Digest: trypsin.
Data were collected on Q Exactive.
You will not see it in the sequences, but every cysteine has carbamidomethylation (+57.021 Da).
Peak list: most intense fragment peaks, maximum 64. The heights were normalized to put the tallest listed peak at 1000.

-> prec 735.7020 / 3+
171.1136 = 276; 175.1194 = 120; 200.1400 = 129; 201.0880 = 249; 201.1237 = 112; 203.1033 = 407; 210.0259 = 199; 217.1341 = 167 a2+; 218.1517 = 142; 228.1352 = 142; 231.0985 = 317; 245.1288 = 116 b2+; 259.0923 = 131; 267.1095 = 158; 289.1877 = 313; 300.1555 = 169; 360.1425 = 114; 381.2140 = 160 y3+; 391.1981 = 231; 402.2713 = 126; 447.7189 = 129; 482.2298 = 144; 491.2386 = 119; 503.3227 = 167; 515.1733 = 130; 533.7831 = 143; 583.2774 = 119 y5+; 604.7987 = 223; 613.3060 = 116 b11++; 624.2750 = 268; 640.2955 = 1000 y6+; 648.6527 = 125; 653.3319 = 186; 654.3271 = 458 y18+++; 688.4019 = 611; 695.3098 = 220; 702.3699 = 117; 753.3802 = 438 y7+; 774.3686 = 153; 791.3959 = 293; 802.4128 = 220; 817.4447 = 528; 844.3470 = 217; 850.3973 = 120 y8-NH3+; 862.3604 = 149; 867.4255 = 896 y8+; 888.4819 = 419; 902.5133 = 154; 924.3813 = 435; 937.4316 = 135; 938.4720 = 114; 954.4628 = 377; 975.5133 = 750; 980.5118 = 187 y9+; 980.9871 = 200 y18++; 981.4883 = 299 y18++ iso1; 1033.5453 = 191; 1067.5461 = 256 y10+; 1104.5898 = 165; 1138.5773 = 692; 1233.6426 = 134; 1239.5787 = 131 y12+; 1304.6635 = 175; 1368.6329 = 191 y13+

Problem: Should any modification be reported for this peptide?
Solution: No modifications to list.

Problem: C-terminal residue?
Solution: K, lysine.

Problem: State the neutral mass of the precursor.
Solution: Using (m/z − 1.00728) × 3, the mass is 2204.084 Da.

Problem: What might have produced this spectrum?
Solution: {"FPHEVKVEGDSINIGSDSFK": "99%"}